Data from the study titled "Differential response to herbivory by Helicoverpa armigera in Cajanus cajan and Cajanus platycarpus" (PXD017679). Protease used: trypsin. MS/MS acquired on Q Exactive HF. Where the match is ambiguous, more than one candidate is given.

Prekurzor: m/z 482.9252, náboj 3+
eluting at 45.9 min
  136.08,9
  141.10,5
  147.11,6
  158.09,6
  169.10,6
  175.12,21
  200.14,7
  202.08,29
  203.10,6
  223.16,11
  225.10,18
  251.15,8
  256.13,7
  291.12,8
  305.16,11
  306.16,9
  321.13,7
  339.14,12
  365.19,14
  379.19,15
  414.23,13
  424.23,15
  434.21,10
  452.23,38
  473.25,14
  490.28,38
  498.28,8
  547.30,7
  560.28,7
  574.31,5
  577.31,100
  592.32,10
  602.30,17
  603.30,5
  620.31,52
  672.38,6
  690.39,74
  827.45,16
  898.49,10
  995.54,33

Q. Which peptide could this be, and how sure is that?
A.
* HSNIPAHISPAFR: high

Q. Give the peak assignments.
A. 141.10 is internal PA-CO, 158.09 is y1-NH3, 169.10 is internal PA, 175.12 is y1, 202.08 is internal SN, 223.16 is internal HI-CO, 225.10 is b2, 251.15 is internal HI, 256.13 is internal SPA, 305.16 is y2-NH3, 306.16 is internal PAH, 321.13 is b3-H2O, 339.14 is b3, 379.19 is b7++, 414.23 is y7++, 424.23 is a4, 434.21 is b4-H2O, 452.23 is b4, 473.25 is y4-NH3, 490.28 is y4, 498.28 is y9++, 560.28 is y5-NH3, 577.31 is y5, 592.32 is a6, 602.30 is b6-H2O, 620.31 is b6, 672.38 is y6-H2O, 690.39 is y6, 827.45 is y7, 898.49 is y8, 995.54 is y9

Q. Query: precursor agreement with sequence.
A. The error is +0.7 ppm, given a calculated m/z of 482.9249.

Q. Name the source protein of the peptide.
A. Small ribosomal subunit protein uS17 (KK1_003627, A0A151SRB5), residues 102 to 114.

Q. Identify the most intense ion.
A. What appears at m/z 577.31 is y5, namely the last 5 residues (SPAFR), charge 1+.